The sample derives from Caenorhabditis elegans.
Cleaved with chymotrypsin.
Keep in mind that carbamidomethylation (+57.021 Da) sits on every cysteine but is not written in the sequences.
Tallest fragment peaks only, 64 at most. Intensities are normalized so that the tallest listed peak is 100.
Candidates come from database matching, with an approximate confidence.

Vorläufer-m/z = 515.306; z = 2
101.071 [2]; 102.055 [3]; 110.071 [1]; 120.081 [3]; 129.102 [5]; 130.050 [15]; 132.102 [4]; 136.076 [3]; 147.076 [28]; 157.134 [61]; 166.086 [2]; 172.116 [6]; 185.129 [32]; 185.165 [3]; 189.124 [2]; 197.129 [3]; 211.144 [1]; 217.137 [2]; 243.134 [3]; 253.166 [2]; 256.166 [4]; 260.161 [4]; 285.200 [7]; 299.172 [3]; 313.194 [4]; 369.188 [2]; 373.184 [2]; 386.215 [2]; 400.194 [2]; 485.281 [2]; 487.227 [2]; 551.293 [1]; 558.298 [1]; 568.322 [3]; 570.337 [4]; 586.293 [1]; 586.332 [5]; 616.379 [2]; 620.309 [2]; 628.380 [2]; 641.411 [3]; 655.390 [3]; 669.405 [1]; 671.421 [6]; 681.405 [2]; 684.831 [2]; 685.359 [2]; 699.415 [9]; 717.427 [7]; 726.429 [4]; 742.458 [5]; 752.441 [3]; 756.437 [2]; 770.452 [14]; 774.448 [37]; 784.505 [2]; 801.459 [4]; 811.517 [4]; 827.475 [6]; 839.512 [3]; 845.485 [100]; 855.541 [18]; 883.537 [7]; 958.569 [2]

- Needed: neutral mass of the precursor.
  Subtract 1.00728 from the m/z and multiply the result by 2: 1028.597 Da.

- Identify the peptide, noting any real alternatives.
  ALAGTRVTIQ
Match confidence: 0.99

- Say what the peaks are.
  immonium Q at 101.071, y1-NH3 at 130.050, y1 at 147.076, a2 at 157.134, b2 at 185.129, y2-NH3 at 243.134, b3 at 256.166, y2 at 260.161, int AGTR at 386.215, b6 at 570.337, y5 at 616.379, a7 at 641.411, b7 at 669.405, y6-H2O at 699.415, y6 at 717.427, a8 at 742.458, b8-H2O at 752.441, y7-H2O at 756.437, b8 at 770.452, y7 at 774.448, y8-H2O at 827.475, y8 at 845.485, a9 at 855.541, b9 at 883.537, y9 at 958.569

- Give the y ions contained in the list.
  y1, y2, y5, y6, y7, y8 and y9.

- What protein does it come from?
  Vitellogenin-6 (vit-6, P18948), residues 417 to 426.